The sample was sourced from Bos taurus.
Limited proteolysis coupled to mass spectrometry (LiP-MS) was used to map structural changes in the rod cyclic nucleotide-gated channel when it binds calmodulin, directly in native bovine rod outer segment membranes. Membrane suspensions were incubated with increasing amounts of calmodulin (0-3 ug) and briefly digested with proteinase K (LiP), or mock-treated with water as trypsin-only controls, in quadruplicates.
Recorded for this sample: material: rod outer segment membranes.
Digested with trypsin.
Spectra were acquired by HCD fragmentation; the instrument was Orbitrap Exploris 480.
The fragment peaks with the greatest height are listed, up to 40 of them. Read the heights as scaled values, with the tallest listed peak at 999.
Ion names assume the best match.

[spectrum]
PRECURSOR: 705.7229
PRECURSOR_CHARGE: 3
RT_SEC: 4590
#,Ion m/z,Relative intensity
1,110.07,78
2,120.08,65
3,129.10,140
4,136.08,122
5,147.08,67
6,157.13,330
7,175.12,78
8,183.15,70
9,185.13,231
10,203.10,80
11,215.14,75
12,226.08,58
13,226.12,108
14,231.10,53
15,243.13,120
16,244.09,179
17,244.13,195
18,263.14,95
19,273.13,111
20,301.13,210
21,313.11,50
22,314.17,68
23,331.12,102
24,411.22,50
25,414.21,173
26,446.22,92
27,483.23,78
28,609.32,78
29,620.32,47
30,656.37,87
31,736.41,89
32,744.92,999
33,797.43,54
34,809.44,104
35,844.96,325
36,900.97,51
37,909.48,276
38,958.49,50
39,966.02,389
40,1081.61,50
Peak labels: {"175.12": "y1", "656.37": "y6", "1081.61": "y10", "744.92": "y14 2+", "809.44": "y15 2+", "844.96": "y16 2+", "909.48": "y17 2+", "966.02": "y18 2+", "185.13": "b2", "736.41": "y14-NH3 2+", "900.97": "y17-NH3 2+", "609.32": "b6-H2O", "157.13": "a2", "215.14": "internal LE-CO", "226.12": "internal QP", "243.13": "internal LE", "314.17": "internal LEA"}
Candidate: AILEAEPGPRPSLQPSPSIR, fairly high
Modifications: none; Chemical formula: C93H155N27O29; Theoretical neutral mass: 2114.1484 Da; Precursor mass error: -0.7 ppm; Share of listed intensity explained: 61%; Organism: Bos taurus; Observed mass: 2114.147 Da; Order not fixed by the main ion series: A1-I2, P7-R10, P11-Q14, P15-I19